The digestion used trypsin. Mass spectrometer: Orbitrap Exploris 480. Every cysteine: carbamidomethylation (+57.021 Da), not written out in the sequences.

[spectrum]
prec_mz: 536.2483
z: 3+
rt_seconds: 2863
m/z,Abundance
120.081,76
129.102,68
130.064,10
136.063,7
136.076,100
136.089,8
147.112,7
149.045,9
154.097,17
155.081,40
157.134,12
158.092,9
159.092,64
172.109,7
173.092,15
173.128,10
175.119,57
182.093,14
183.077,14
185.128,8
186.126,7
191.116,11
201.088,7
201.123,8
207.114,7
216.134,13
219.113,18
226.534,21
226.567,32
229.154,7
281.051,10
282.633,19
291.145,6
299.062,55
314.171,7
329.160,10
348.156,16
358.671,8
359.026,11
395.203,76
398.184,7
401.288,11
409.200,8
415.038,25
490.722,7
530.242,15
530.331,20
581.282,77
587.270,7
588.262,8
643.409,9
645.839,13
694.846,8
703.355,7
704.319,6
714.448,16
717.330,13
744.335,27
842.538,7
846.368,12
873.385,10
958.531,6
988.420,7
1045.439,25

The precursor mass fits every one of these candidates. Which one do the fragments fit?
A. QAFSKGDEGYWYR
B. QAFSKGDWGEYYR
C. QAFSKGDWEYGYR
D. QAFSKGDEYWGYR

D fits best.

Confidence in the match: 99%
Fragment ions: 120.081 imm(F); 136.076 imm(Y); 158.092 y1-NH3; 159.092 imm(W); 172.109 a2; 175.119 y1; 182.093 b2-H2O; 183.077 b2-NH3; 186.126 internal-KG; 191.116 internal-AF-CO; 216.134 internal-SK; 219.113 internal-AF; 282.633 y4-NH3²⁺; 291.145 y4²⁺; 329.160 b3-H2O; 358.671 b7-H2O²⁺; 395.203 y3; 530.242 precursor-H2O³⁺; 581.282 y4; 587.270 y9²⁺; 704.319 y11²⁺; 846.368 b8-NH3; 873.385 y6; 988.420 y7; 1045.439 y8